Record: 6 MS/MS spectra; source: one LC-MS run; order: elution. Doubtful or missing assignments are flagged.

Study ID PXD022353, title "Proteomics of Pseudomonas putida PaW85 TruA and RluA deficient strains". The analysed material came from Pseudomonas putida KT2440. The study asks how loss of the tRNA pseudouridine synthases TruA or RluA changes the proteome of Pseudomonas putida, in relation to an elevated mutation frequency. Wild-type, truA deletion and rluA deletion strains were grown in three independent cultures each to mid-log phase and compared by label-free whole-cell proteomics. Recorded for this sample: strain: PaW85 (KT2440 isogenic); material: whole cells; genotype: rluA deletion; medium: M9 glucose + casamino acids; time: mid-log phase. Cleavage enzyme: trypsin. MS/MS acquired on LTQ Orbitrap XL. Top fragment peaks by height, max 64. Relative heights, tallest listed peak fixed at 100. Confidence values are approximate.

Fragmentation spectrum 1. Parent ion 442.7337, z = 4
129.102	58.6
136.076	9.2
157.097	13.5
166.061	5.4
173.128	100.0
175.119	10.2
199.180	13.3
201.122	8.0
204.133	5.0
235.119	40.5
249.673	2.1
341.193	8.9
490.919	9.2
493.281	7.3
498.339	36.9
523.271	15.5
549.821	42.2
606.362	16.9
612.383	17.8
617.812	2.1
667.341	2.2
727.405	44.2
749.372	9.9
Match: SLPHVN(deam)VGTIGHVDHGK
Confidence: 70%
Precursor neutral mass: 1766.906 Da
Ion assignments: 129.102 [y1-H2O] | 173.128 [a2] | 201.122 [b2] | 204.133 [y2] | 341.193 [y3] | 490.919 [y14+++] | 523.271 [y15+++] | 617.812 [y12++] | 667.341 [y13++] | 749.372 [y7]

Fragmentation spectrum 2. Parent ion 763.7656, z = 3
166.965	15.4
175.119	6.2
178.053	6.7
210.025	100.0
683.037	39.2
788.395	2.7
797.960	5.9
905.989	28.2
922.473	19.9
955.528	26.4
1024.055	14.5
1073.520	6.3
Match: KIHVTDTILRDAHQSLLATR as its M+1 isotope
Confidence: 90%
Share of listed intensity explained: 44%
Bonds covered: 5 of 19
Protein's organism: Pseudomonas putida
Precursor neutral mass: 2288.275 Da (M+1 peak)
Ion assignments: 175.119 [y1] | 683.037 [y18+++] | 797.960 [y14++] | 905.989 [y16++] | 955.528 [y17++] | 1024.055 [y18++]

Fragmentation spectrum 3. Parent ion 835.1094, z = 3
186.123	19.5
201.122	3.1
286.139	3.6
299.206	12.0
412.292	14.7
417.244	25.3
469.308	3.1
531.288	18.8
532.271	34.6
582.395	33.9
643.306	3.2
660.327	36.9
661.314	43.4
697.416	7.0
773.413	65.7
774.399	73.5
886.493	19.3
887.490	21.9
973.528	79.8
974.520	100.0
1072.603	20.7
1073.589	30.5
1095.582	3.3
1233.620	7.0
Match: GKIIGIDLGTTNSC(cam)VSILEN(deam)GNVK
Confidence: 80%
Not ruled out: GKIIGIDLGTTNSC(cam)VSILENGNVK as its M+1 isotope 5%
The 1 Da shift has two readings: isotope or deamidation.
Protein's organism: Pseudomonas putida
Precursor neutral mass: 2502.306 Da
Ion assignments (first sequence): 186.123 [b2] | 201.122 [internal-SI] | 286.139 [internal-GID] | 299.206 [b3] | 412.292 [b4] | 417.244 [y4] | 469.308 [b5] | 532.271 [y5] | 582.395 [b6] | 643.306 [y6-H2O] | 661.314 [y6] | 697.416 [b7] | 774.399 [y7] | 887.490 [y8] | 974.520 [y9] | 1073.589 [y10] | 1233.620 [y11]

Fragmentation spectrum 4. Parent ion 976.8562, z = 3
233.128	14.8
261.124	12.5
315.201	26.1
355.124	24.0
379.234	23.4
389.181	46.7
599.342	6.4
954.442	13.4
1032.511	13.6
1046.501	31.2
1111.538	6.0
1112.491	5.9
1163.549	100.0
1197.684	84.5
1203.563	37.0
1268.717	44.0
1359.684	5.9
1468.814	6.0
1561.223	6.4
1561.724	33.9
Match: HGPLALVDDDMPVVTVAPNNELLEKLK as its M+1 isotope
Confidence: 60%
Precursor neutral mass: 2927.547 Da (M+1 peak)
Ion assignments: 599.342 [y10++] | 1197.684 [y10] | 1268.717 [y11] | 1468.814 [y13]

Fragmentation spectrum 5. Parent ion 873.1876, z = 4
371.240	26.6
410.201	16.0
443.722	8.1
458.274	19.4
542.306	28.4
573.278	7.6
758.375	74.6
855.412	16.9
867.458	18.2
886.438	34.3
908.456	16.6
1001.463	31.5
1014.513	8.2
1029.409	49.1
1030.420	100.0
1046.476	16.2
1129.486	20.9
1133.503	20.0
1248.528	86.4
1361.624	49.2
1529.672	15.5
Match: PSKTC(cam)NVVVLLSGSGSNLQALIDSC(cam)QGQDSPVR as its M+3 isotope
Confidence: 50%
Not ruled out: PSKTC(cam)NVVVLLSGSGSN(deam)LQALIDSC(cam)QGQDSPVR as its M+2 isotope 15%; PSKTC(cam)N(deam)VVVLLSGSGSNLQALIDSC(cam)QGQDSPVR as its M+2 isotope 15%
The 1 Da shift has two readings: isotope or deamidation.
Protein's organism: Pseudomonas putida
Precursor neutral mass: 3488.721 Da (M+3 peak)
Ion assignments (first sequence): 371.240 [y3] | 443.722 [b8++] | 458.274 [y4] | 758.375 [y7] | 886.438 [b8] | 1046.476 [y9] | 1133.503 [y10] | 1248.528 [y11] | 1361.624 [y12]

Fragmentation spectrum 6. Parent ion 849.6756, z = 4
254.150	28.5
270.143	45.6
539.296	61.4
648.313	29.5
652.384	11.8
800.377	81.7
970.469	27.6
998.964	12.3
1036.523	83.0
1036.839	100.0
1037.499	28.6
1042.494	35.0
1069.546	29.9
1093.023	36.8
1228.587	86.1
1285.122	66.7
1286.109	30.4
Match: TSVPGVWVIGDVTSGPMLAHKAEDEAVAC(cam)IER as its M+1 isotope
Confidence: 90%
Share of listed intensity explained: 80%
Bonds covered: 10 of 31
Precursor neutral mass: 3394.673 Da (M+1 peak)
Ion assignments: 254.150 [internal-VPG] | 270.143 [b3-H2O] | 539.296 [internal-PGVWV] | 648.313 [y5] | 652.384 [internal-PGVWVI] | 800.377 [y22+++] | 970.469 [y17++] | 998.964 [y18++] | 1036.523 [y29+++] | 1042.494 [y19++] | 1069.546 [y30+++] | 1093.023 [y20++] | 1228.587 [y23++] | 1285.122 [y24++]